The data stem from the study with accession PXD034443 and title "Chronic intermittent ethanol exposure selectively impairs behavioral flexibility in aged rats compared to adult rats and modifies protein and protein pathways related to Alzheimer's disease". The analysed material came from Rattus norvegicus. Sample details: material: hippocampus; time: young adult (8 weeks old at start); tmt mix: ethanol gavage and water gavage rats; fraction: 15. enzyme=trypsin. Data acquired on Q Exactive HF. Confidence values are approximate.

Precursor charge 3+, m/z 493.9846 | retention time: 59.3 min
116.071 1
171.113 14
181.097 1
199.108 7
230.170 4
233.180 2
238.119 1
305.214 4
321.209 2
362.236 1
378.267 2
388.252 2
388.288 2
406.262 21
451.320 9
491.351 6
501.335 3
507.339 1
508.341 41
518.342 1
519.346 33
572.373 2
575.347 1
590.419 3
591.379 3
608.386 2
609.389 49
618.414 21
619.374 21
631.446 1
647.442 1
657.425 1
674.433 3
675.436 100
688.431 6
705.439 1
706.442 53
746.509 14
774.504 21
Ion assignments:
ion	m/z
y1	451.320
y2	508.341
y3	609.389
y4	706.442
b1	406.262
b2	519.346
b3	618.414
b4	675.436
b5	774.504
y3-H2O	591.379
y4-H2O	688.431
b2-H2O	501.335
b4-H2O	657.425
a1	378.267
a2	491.351
a3	590.419
a4	647.442
a5	746.509
int. PT-CO	171.113
int. PT-H2O	181.097
int. PT	199.108
tag ion	305.214
Shortlist:
* [+304.2071]-TIVGVPTGK[+304.2071] (prob. 0.99)
Chemical formula: C55[13C]14H120N12[15N]4O18; Calculated mass: 1478.9318 Da; Precursor error: +0.1 ppm; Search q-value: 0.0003; Protein match: Zinc finger C2HC domain-containing protein 1A (Zc2hc1a, A0A8I6AU51); Residues: 260-268; Protein's organism: Rattus norvegicus; Observed mass: 1478.932 Da; Order taken from the database: none